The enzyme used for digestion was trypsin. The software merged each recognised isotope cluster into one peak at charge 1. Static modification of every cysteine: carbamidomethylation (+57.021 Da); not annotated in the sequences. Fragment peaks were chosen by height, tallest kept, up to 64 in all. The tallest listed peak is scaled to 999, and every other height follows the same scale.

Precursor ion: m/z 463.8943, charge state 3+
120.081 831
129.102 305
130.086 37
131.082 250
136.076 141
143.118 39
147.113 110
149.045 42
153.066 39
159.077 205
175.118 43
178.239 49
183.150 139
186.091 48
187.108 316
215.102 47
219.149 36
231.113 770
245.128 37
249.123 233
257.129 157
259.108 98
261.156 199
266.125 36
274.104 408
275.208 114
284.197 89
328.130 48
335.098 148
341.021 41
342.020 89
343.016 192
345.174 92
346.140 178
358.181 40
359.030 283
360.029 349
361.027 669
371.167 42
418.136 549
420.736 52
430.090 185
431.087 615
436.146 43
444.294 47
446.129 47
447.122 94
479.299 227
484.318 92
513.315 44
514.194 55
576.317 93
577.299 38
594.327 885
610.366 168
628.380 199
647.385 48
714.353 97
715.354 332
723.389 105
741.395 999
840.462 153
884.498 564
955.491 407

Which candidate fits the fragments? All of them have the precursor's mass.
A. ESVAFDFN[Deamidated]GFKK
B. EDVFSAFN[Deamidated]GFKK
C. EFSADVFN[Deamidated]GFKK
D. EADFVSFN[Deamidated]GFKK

It is C, EFSADVFN[Deamidated]GFKK. In terms of matched b and y ions, the counts are 5 for A, 5 for B, 8 for C and 5 for D.

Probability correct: 0.99
Peak labels:
mz,ion
120.081,imm F
129.102,y(1)-H2O
130.086,y(1)-NH3
147.113,y(1)
249.123,a(2)
259.108,b(2)-H2O
274.104,internal SAD
275.208,y(2)
346.140,b(3)-H2O
420.736,y(7)^2+
479.299,y(4)
577.299,y(5)-NH3
594.327,y(5)
741.395,y(6)
840.462,y(7)
955.491,y(8)